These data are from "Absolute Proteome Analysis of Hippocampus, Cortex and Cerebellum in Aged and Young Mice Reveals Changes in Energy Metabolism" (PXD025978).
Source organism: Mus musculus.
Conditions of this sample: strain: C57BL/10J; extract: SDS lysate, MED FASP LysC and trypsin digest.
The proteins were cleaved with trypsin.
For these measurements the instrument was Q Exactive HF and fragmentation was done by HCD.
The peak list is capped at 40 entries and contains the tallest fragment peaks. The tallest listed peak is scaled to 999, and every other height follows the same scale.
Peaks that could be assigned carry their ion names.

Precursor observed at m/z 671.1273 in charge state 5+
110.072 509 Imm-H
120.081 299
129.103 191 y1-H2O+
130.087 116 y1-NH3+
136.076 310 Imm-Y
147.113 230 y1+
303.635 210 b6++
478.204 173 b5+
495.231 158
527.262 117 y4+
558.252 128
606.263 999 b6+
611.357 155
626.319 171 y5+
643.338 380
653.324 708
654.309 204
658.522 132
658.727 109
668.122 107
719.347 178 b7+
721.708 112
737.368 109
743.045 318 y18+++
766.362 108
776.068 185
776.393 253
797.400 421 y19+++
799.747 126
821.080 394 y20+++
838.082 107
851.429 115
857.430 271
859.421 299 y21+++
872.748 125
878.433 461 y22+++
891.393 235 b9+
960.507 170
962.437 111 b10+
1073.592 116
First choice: (-17.03)-QASHAQLGDAYDQEIRELRATLEM(+15.99)VNHEK, 0.90
Elemental formula: C141H223N43O50S; Calculated mass: 3350.5950 Da; Bonds covered: 10 of 28; Protein match: Neurofilament medium polypeptide (Nefm, P08553); Protein positions: 138-166; Neutral mass: 3350.600 Da; Residues the ladder does not order: Q1-A5, D12-M24, N26-E28